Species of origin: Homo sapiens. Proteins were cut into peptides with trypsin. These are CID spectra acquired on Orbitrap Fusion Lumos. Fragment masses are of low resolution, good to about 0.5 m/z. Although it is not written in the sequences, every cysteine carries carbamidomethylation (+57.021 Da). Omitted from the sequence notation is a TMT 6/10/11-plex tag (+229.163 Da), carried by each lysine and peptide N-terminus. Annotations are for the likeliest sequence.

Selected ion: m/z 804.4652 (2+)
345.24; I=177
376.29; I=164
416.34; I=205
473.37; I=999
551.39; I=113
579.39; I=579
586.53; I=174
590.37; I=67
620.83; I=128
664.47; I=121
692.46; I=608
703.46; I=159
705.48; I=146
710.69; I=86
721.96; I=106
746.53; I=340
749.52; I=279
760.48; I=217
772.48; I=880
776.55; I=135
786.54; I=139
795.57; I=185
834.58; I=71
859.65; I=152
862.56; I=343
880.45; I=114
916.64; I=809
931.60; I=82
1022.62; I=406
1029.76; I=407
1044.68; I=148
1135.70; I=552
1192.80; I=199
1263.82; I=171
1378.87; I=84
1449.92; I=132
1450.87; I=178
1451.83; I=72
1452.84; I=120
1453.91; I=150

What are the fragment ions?
b_1 345.24, y_1 376.29, b_2 416.34, y_2 473.37, a_3 551.39, b_3 579.39, y_3 586.53, a_4 664.47, b_4 692.46, y_4 746.53, b_5 749.52, p-H2O^2 795.57, a_6 834.58, y_5 859.65, b_6 862.56, y_6 916.64, b_7 1022.62, y_7 1029.76, b_8 1135.70, y_8 1192.80, y_9 1263.82

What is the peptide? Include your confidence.
1. DAYIGLCLPK | 0.99